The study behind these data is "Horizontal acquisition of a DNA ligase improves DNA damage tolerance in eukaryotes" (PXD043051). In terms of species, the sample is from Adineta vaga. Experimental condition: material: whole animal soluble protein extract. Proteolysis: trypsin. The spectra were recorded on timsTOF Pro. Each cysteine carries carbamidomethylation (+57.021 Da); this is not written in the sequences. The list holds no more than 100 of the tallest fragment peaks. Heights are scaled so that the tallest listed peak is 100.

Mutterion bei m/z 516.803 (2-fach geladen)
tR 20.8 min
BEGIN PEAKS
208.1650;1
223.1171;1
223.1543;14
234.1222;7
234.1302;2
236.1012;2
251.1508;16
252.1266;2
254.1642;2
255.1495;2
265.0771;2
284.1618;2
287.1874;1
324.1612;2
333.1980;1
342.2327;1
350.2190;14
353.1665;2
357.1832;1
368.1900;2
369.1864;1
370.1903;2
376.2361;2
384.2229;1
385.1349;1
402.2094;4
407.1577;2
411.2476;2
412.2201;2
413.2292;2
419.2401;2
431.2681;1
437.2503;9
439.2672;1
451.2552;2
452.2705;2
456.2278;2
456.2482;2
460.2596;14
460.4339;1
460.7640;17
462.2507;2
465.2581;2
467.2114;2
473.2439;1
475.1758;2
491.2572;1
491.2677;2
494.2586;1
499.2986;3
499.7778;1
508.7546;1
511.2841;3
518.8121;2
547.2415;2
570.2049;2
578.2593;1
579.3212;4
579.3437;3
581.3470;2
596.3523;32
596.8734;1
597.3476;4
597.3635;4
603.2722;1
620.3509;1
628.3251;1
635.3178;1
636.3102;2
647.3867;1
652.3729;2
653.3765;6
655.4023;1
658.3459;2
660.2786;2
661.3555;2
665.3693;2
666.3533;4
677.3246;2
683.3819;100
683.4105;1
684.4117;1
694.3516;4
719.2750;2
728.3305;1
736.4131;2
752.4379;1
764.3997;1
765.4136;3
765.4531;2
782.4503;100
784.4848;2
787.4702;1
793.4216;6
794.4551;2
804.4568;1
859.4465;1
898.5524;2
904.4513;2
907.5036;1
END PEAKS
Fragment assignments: y4 (499.30), y5 +P (596.35), y6 +S (683.38), y7 +V (782.45), y8^2 +H (460.26), b2 +LH (251.15), b3 +V (350.22), b4 +S (437.25), b6 +PL (647.39), y3-NH3 (369.19), y5-NH3 (579.32), y6-H2O (665.37), y6-NH3 (666.35), y8-H2O^2 (451.26), b4-H2O (419.24), a2 (223.15), int(VSP) (284.16), int(SPLN) (412.22)
Leading candidate: LHVSPLNPR (very strong, 99%)
Mods: none
Elemental formula: C46H77N15O12
Monoisotopic mass: 1031.5876 Da
Intensity explained: 65%
Bond coverage: 6 of 8
Measured neutral mass: 1031.591 Da
Order taken from the database: N7-R9